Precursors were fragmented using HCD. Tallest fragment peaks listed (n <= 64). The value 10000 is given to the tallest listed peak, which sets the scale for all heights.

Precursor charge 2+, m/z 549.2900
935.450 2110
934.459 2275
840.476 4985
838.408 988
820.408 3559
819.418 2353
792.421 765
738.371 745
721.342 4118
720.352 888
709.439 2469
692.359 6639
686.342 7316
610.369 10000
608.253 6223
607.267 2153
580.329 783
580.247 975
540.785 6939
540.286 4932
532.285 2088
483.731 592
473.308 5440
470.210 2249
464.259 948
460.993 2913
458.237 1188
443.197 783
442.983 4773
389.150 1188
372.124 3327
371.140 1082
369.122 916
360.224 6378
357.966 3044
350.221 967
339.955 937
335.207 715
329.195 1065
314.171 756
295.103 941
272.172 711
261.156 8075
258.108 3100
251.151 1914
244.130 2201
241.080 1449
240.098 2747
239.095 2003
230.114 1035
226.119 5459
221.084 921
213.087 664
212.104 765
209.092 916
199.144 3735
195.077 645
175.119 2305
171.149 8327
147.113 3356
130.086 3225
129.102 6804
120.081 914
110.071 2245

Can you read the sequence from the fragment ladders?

For precursor m/z 549.2900 and charge 2+: neutral mass 1096.565 Da.

y series | from C-terminus | start H2O + H+ (19.018):
y1 147.113: +128.095 = K
y2 261.156: +114.043 = N
y3 360.224: +99.068 = V
y4 473.308: +113.084 = L/I
y5 610.369: +137.061 = H
y6 709.439: +99.070 = V
y7 840.476: +131.037 = M
Final y -> MH+: 257.10 = a gap that may be A + W, or C(+57.02) + P, or E + Q (this step gives no order)

b series read N-terminus first; origin at a proton (1.007):
b2 258.108: +257.101 = a gap that may be A + W, or C(+57.02) + P, or E + Q (this step gives no order)
b3 389.150: +131.042 = M
b 738.371: +349.221 = an unresolved gap
End of the b ladder to MH+ - H2O: 341.19 = an unresolved gap

Combined: <gap 257.101>MVHLVNK. These steps give only the mass of each gap. L stands for leucine or isoleucine, which have the same mass.

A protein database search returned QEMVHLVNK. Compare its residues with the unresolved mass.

The gap of 257.101 is QE, calculated 257.101.
Its calculated mass is 1096.570 Da, and the precursor gives 1096.565.

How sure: almost certain
Peak labels: immonium H 110.071, y1-H2O 129.102, y1-NH3 130.086, y1 147.113, a2 230.114, b2-H2O 240.098, b2-NH3 241.080, y2-NH3 244.130, int. HL 251.151, b2 258.108, y2 261.156, int. VHL 350.221, y3 360.224, b3-H2O 371.140, b3-NH3 372.124, b3 389.150, int. HLVN 464.259, b4-H2O 470.210, y4 473.308, prec-H2O²⁺ 540.286, prec-NH3²⁺ 540.785, b5-H2O 607.267, b5-NH3 608.253, y5 610.369, y6 709.439, b6-H2O 720.352, b6-NH3 721.342, b6 738.371, b7-H2O 819.418, b7-NH3 820.408, y7 840.476